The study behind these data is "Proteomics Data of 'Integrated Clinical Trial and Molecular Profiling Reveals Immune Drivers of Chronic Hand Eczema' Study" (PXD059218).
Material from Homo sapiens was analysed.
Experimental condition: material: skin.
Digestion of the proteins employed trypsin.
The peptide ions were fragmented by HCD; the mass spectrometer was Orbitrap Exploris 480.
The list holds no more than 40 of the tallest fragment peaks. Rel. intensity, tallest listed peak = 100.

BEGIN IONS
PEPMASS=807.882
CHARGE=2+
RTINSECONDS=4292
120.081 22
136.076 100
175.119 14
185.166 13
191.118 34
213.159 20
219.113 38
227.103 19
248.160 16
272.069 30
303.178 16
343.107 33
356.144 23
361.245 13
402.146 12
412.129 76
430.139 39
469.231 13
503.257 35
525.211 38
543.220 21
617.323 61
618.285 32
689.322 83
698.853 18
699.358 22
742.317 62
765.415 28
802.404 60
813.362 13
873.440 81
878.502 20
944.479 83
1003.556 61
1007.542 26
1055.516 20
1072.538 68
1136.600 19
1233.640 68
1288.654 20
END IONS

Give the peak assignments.
y1 = 175.119; b2 = 272.069; y2 = 303.178; b3 = 343.107; a4 = 402.146; b4-H2O = 412.129; b4 = 430.139; y4 = 503.257; b5-H2O = 525.211; b5 = 543.220; y5 = 618.285; y6 = 689.322; b7 = 742.317; y7 = 802.404; b8 = 813.362; y8 = 873.440; y9 = 944.479; y10-NH3 = 1055.516; y10 = 1072.538

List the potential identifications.
[Gln->pyro-Glu]-QC[Carbamidomethyl]ASLQAAIADAEQR (0.99)
Further peaks fit a co-eluting peptide: AFYPEEISSMVLTK, 2+, precursor 807.91. Ions: b2 = 219.113; y2 = 248.160; y3 = 361.245; y7 = 765.415; y8 = 878.502; y9 = 1007.542; y11 = 1233.640